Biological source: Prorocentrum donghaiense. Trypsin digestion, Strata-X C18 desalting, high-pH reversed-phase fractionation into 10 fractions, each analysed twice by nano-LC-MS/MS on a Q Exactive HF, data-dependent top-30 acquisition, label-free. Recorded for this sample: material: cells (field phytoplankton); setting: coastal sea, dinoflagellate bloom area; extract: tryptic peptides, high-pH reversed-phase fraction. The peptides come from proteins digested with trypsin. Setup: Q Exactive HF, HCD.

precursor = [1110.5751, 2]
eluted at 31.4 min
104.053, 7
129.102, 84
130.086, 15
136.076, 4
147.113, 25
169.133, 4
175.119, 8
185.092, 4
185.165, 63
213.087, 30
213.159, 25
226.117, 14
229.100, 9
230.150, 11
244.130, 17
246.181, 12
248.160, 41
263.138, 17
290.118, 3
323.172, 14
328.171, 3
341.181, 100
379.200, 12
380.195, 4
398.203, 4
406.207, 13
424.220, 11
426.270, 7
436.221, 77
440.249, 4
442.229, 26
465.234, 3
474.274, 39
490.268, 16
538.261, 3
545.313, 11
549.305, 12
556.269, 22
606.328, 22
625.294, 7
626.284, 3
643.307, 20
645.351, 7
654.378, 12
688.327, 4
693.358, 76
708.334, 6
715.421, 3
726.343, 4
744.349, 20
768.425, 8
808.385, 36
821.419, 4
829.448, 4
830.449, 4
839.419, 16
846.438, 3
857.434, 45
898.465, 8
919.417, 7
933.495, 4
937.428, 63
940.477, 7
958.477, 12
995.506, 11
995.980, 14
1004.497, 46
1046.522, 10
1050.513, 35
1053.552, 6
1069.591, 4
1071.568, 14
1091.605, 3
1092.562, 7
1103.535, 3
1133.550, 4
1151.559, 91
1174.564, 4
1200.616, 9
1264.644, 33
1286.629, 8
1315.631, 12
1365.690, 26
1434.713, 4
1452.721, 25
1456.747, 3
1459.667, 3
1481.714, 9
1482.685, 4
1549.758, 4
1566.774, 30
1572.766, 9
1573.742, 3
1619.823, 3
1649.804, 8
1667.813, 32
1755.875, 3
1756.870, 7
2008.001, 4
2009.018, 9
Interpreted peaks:
- 104.05: immonium M
- 129.10: y1-H2O
- 130.09: y1-NH3
- 147.11: y1
- 185.09: internal PD-CO
- 185.17: a2
- 213.09: internal PD
- 213.16: b2
- 230.15: y2-H2O
- 244.13: internal DK
- 248.16: y2
- 290.12: internal GMT
- 341.18: internal PDK
- 379.20: y3
- 436.22: y4
- 440.25: internal VPDK
- 442.23: internal PDKT
- 549.31: y5
- 556.27: internal PDKTN
- 606.33: y6
- 643.31: internal PDKTNS
- 654.38: b6
- 693.36: y7
- 768.43: b7
- 808.39: y8
- 898.47: y17^2
- 919.42: y9-H2O
- 937.43: y9
- 995.98: y19-NH3^2
- 1004.50: y19^2
- 1050.51: y10
- 1069.59: b10
- 1133.55: y11-H2O
- 1151.56: y11
- 1264.64: y12
- 1365.69: y13
- 1434.71: y14-H2O
- 1452.72: y14
- 1566.77: y15
- 1649.80: y16-H2O
- 1667.81: y16
- 2008.00: y19
Candidate sequences:
- IVPDKTNSTITIEDSGIGMTK [0.99]
Calculated monoisotopic mass: 2219.1355 Da
Share of listed intensity explained: 70%
Cleavages seen: 18 of 20
Precursor neutral mass: 2219.136 Da